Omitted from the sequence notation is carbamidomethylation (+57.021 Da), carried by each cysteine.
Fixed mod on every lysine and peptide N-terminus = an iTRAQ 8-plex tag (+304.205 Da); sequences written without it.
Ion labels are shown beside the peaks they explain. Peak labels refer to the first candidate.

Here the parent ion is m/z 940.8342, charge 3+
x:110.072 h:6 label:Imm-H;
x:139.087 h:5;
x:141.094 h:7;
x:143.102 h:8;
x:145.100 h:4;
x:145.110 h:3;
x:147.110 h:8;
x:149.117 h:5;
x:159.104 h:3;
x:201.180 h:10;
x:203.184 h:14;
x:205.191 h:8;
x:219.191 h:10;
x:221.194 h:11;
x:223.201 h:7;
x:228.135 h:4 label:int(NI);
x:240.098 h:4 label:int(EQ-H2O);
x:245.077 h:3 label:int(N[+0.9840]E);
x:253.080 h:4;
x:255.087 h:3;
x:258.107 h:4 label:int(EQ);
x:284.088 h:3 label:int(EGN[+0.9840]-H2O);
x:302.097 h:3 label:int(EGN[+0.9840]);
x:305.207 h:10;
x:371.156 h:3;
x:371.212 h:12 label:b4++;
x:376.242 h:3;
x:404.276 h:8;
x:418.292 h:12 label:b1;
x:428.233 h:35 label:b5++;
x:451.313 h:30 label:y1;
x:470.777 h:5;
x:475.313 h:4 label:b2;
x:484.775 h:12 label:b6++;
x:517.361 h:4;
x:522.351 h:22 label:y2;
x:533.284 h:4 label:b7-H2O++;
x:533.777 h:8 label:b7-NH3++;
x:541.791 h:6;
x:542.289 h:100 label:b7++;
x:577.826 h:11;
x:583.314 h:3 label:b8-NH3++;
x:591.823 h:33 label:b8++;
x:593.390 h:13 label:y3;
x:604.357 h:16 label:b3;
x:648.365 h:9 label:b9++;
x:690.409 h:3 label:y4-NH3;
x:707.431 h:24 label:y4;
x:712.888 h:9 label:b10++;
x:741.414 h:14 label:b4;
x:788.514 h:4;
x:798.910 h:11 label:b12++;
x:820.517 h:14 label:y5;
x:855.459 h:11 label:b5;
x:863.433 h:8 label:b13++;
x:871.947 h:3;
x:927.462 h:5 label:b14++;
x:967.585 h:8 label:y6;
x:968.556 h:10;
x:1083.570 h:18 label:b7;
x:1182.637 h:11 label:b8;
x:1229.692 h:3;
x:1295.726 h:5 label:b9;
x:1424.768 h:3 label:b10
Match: LGEHNIDVLEGN[+0.9840]EQFINAAK
P(correct): 95%
Intensity explained: 73% | Cleavages seen: 18 of 19 | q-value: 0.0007 | Observed mass: 2819.481 Da

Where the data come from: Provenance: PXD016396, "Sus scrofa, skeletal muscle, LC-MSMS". Organism(s): Sus scrofa domesticus. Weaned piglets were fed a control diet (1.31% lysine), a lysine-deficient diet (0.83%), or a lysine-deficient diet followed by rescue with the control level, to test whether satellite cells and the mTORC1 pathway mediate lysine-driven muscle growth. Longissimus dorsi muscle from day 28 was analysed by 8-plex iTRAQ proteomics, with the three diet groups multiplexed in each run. Conditions of this sample: run type: fraction series; strain: Duroc x Landrace x Large White crossbred; material: longissimus dorsi skeletal muscle; multiplexed diets: control (1.31% lysine), lysine deficiency (0.83% lysine), lysine rescue, pooled reference; fraction: 10. The digestion used trypsin. Fragmentation was carried out by HCD, with Orbitrap Fusion as the instrument.